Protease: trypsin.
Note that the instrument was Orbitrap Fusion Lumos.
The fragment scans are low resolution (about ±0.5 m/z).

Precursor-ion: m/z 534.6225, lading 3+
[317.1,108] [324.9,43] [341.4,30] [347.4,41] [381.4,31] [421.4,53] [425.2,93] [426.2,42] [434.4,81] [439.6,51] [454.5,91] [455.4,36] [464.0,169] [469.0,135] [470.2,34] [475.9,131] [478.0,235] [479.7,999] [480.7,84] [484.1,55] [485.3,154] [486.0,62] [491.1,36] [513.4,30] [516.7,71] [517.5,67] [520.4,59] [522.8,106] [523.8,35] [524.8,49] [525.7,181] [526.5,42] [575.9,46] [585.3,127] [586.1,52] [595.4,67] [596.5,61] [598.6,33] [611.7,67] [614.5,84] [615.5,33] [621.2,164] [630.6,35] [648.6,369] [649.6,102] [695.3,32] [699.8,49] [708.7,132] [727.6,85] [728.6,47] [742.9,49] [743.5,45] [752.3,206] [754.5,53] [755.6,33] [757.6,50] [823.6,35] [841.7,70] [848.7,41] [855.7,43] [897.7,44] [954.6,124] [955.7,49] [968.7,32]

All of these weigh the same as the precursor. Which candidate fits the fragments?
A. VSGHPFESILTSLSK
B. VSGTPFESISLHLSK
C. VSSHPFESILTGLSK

VSGHPFESILTSLSK, choice A. Number of matched b and y ions: 16 for A, 5 for B and 5 for C.

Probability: 99%
What each peak is: 347.4 [y3] | 421.4 [b8^2] | 425.2 [y8^2] | 434.4 [y4] | 469.0 [b9-H2O^2] | 478.0 [b9^2] | 525.7 [b10-H2O^2] | 630.6 [y6-H2O] | 648.6 [y6] | 649.6 [y6 13C] | 708.7 [y13^2] | 752.3 [y14^2] | 754.5 [b7] | 755.6 [b7 13C] | 841.7 [b8] | 848.7 [y8] | 954.6 [b9] | 955.7 [b9 13C]